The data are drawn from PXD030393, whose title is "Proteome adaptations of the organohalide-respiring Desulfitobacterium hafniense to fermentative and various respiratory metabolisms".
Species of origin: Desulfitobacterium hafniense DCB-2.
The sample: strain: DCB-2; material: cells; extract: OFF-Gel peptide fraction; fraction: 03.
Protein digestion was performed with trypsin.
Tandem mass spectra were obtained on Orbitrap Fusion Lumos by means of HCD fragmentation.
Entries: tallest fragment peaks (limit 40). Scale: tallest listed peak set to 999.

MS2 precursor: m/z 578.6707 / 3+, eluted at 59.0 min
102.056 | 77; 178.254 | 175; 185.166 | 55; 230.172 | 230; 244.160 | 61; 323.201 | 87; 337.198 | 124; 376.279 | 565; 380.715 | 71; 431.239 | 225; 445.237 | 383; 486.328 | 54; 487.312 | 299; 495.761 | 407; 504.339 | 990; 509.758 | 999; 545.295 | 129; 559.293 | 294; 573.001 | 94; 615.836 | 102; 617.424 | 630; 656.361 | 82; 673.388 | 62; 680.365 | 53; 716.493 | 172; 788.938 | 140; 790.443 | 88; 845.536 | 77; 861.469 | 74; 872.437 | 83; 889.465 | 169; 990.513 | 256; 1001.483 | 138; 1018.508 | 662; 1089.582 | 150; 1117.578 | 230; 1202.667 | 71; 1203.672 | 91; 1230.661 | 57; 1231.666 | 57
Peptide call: [+229.1629]-RGTESEEVIQK[+229.1629]
Probability correct: 99%
Modifications: a TMT 6/10/11-plex tag on the N-terminus and a TMT 6/10/11-plex tag on K11
Chemical formula: C68[13C]8H130N18[15N]2O25
Calculated mass: 1732.9725 Da
Share of listed intensity explained: 86%
Bond coverage: 8 of 10
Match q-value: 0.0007
Source protein: Guanylate kinase (gmk, Q24TX4)
Identified fragments: 102.056 imm. E, 230.172 tag ion, 244.160 y2-NH3²⁺, 337.198 b4²⁺, 376.279 y1, 380.715 b5²⁺, 431.239 y9³⁺, 445.237 b6²⁺, 486.328 y2-H2O, 487.312 y2-NH3, 504.339 y2, 509.758 b7²⁺, 559.293 b8²⁺, 615.836 b9²⁺, 617.424 y3, 656.361 b4-NH3, 673.388 b4, 716.493 y4, 845.536 y5, 861.469 a6, 872.437 b6-NH3, 889.465 b6, 990.513 a7, 1001.483 b7-NH3, 1018.508 b7, 1089.582 a8, 1117.578 b8, 1202.667 a9, 1203.672 a9 iso1, 1230.661 b9, 1231.666 b9 iso1